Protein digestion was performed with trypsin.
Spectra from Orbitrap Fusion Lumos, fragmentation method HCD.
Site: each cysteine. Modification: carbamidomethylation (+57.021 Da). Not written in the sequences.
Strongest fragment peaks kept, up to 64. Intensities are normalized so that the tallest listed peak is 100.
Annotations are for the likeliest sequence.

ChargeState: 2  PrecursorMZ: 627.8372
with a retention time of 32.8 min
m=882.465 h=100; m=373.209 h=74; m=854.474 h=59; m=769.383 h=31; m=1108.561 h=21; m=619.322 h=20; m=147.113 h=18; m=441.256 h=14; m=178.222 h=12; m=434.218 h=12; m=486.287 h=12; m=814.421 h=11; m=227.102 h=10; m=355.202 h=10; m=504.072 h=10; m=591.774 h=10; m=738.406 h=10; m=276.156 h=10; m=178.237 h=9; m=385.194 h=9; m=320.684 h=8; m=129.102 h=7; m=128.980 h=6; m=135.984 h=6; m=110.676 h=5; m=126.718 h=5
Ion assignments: y1 = 147.113, y2 = 276.156, y3 = 373.209, y4 = 486.287, y7 = 814.421, b4 = 441.256, b7 = 769.383, b7(2+) = 385.194, b8 = 882.465, b10 = 1108.561, y1-18 = 129.102, y3-18 = 355.202, y8-18(2+) = 434.218, a8 = 854.474, p-17(2+) = 619.322, internal-PE = 227.102
Call: RNVAPACLPEK [confident]
Modifications: only the fixed ones | Theoretical neutral mass: 1253.6550 Da | Error: +3.8 ppm | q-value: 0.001 | Neutral mass: 1253.660 Da